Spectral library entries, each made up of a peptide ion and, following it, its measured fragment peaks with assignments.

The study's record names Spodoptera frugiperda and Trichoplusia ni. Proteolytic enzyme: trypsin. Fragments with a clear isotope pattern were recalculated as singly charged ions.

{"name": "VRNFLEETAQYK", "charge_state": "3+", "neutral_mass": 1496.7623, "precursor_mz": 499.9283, "mz": [1033.564, 902.533, 901.507, 888.452, 868.406, 850.392, 849.446, 832.386, 815.499, 802.406, 788.427, 778.412, 759.416, 739.361, 731.417, 722.339, 721.357, 701.392, 686.452, 630.375, 616.332, 610.320, 602.382, 602.377, 588.310, 585.350, 573.375, 544.306, 517.289, 509.271, 489.293, 481.760, 460.288, 438.233, 421.208, 420.224, 416.263, 395.158, 387.153, 370.220, 342.131, 314.135, 310.175, 301.152, 282.182, 245.150, 238.123, 237.123, 213.160, 201.123, 200.103, 185.165, 185.092, 181.097, 178.211, 175.119, 173.128, 173.092, 157.097, 147.113, 136.076, 130.086, 129.102, 120.081], "y": [66, 231, 89, 95, 376, 226, 39, 77, 105, 33, 857, 112, 372, 384, 36, 37, 114, 137, 38, 490, 37, 458, 202, 449, 385, 48, 75, 44, 1000, 239, 227, 29, 38, 76, 135, 34, 91, 30, 35, 209, 29, 35, 262, 33, 68, 313, 38, 284, 186, 34, 30, 272, 70, 29, 46, 81, 84, 34, 37, 87, 99, 44, 111, 172], "annotation": ["", "", "", "b7", "y7", "y7-H2O", "", "", "", "", "", "", "b6", "y6", "a6", "y6-NH3", "y6-H2O", "", "", "b5", "", "y5", "", "a5", "", "", "", "", "b4", "y4", "a4", "", "", "y3", "y3-NH3", "y3-H2O", "", "", "", "b3", "", "", "y2", "int. TAQ", "", "", "", "", "", "", "int. AQ", "", "", "", "", "", "", "int. TA", "", "y1", "imm(Y)", "y1-NH3", "y1-H2O", "b2-NH3 2+"]}
Estimated confidence: 99%

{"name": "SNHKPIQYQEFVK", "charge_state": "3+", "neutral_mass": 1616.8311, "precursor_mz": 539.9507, "mz": [1225.598, 1151.606, 1060.276, 1012.833, 941.465, 928.128, 852.338, 846.207, 836.337, 813.413, 731.416, 709.890, 678.313, 650.352, 632.353, 618.335, 579.255, 578.268, 534.276, 511.279, 467.240, 426.271, 418.034, 409.247, 398.277, 393.250, 386.186, 380.712, 359.186, 355.236, 339.142, 337.188, 325.192, 313.187, 301.060, 300.066, 298.212, 266.160, 246.182, 244.166, 242.150, 226.154, 214.155, 202.083, 185.129, 183.149, 178.233, 174.087, 157.764, 157.134, 157.060, 155.081, 153.530, 147.428, 147.413, 147.389, 147.369, 147.113, 136.076, 130.086, 129.102, 120.081], "y": [93, 157, 40, 35, 55, 33, 38, 28, 36, 216, 46, 35, 47, 50, 76, 34, 35, 40, 150, 42, 37, 341, 102, 34, 51, 41, 28, 45, 38, 89, 37, 217, 133, 1000, 127, 36, 48, 34, 39, 130, 154, 35, 55, 29, 53, 31, 105, 22, 22, 52, 26, 31, 24, 21, 146, 39, 24, 154, 43, 59, 116, 82], "annotation": ["b10", "y9", "", "", "y7", "", "", "", "", "y6", "", "", "", "y5", "", "", "", "", "precursor-NH3 3+", "", "b4", "", "", "", "", "y3", "", "", "", "", "b3", "", "", "", "", "", "", "", "y2", "", "", "", "", "b2", "", "", "", "a2", "", "", "", "", "", "", "", "", "", "y1", "imm(Y)", "y1-NH3", "y1-H2O", "imm(F)"]}
Estimated confidence: 99%

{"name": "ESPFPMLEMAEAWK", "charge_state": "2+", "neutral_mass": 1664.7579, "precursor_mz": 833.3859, "mz": [1449.689, 1352.644, 1205.571, 1187.536, 1108.516, 1059.475, 1031.471, 977.478, 873.385, 864.395, 846.385, 845.388, 803.363, 802.348, 774.350, 735.349, 673.307, 671.308, 645.300, 604.310, 602.268, 533.273, 471.229, 461.203, 443.191, 433.211, 415.196, 404.230, 374.174, 355.068, 342.184, 333.194, 332.162, 328.152, 319.129, 314.138, 296.124, 278.114, 246.129, 245.129, 229.100, 217.134, 217.083, 201.106, 199.071, 189.088, 185.092, 171.076, 159.092, 153.103, 147.114, 129.102, 120.081], "y": [21, 86, 1000, 11, 131, 31, 22, 221, 112, 139, 21, 13, 16, 64, 12, 92, 38, 14, 24, 45, 33, 44, 82, 14, 29, 25, 25, 45, 17, 18, 53, 44, 17, 17, 28, 21, 128, 46, 13, 95, 70, 277, 16, 71, 38, 17, 12, 14, 19, 26, 23, 12, 27], "annotation": ["y12", "y11", "y10", "", "y9", "", "", "y8", "", "y7", "y7-H2O", "", "", "", "", "y6", "int. PMLEMA", "", "", "y5", "int. PMLEM", "y4", "int. PMLE", "b4", "b4-H2O", "a4", "", "y3", "int. MLE", "", "int. PFP", "y2", "int. SPF", "", "", "b3", "b3-H2O", "", "", "int. PF", "int. PM", "int. PF-CO", "b2", "int. PM-CO", "b2-H2O", "a2", "int. SP", "", "imm(W)", "", "y1", "y1-H2O", "imm(F)"]}
Estimated confidence: 99%

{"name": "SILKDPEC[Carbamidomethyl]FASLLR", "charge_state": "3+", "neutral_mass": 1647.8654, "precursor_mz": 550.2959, "mz": [1448.765, 1208.566, 1207.582, 1092.549, 957.123, 886.296, 866.462, 706.424, 559.356, 546.784, 522.351, 488.320, 401.284, 357.214, 342.750, 239.095, 201.123, 173.129, 149.655, 143.554, 136.076, 133.043, 129.102, 127.356, 120.081], "y": [258, 111, 120, 417, 84, 98, 319, 482, 709, 89, 91, 363, 99, 92, 84, 114, 177, 1000, 62, 75, 121, 90, 131, 59, 334], "annotation": ["y12", "", "y10", "y9", "", "", "y7", "y6", "y5", "y9 2+", "", "y4", "y3", "int. LKD", "", "", "b2", "a2", "", "", "", "imm(C(cam))", "", "", "imm(F)"]}
Estimated confidence: 99%

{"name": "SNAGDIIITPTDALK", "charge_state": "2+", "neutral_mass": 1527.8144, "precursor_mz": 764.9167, "mz": [1286.705, 1228.547, 1084.654, 1045.556, 971.574, 858.492, 745.411, 644.361, 564.582, 547.308, 530.265, 521.197, 502.771, 445.173, 428.145, 410.131, 385.171, 382.867, 382.138, 273.122, 250.334, 242.150, 214.155, 202.082, 157.062, 156.457, 147.114, 136.076, 129.102, 128.287], "y": [111, 92, 396, 161, 970, 1000, 656, 702, 90, 102, 86, 100, 97, 137, 107, 141, 137, 97, 90, 105, 82, 123, 317, 436, 106, 65, 104, 66, 88, 55], "annotation": ["", "", "y10", "", "y9", "y8", "y7", "y6", "", "y5", "", "", "", "b5", "b5-NH3", "", "int. PTDA", "", "", "b3", "", "", "", "b2", "", "", "y1", "", "y1-H2O", ""]}
Estimated confidence: 99%